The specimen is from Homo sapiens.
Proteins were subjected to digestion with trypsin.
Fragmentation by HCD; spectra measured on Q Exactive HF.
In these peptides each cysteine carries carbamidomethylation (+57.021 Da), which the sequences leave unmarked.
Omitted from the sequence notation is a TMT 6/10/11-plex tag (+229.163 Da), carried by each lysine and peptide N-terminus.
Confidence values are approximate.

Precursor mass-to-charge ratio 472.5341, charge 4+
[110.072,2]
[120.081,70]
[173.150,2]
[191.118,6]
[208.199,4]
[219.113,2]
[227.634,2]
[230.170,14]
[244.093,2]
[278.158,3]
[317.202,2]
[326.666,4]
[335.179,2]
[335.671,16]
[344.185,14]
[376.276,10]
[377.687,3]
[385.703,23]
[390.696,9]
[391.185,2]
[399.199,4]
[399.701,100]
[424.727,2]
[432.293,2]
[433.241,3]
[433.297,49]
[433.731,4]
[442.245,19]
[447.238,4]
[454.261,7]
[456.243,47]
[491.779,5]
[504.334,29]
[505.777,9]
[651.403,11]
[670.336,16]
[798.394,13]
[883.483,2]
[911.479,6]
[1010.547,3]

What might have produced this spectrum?
SHTDQLVLIFAGK
Est. probability: 99%

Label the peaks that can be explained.
376.276 y1 +K, 433.297 y2 +G, 504.334 y3 +A, 651.403 y4 +F, 317.202 b1 +S, 454.261 b2 +H, 227.634 b2^2, 278.158 b3^2 +T, 670.336 b4 +D, 335.671 b4^2, 798.394 b5 +Q, 399.701 b5^2, 911.479 b6 +L, 456.243 b6^2, 1010.547 b7 +V, 505.777 b7^2, 326.666 b4-18^2, 390.696 b5-18^2, 391.185 b5-17^2, 447.238 b6-18^2, 883.483 a6, 191.118 int FA-28, 219.113 int FA, 244.093 int DQ, 110.072 H immonium, 120.081 F immonium, 230.170 whole tag

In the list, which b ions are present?
b1, b2, b3, b4, b5, b6 and b7.

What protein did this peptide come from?
Ubiquilin-1 (UBQLN1, Q9UMX0), residues 71 to 83.

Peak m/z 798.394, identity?
The m/z 798.394 peak is b5, meaning the first 5 residues (SHTDQ), charge 1+.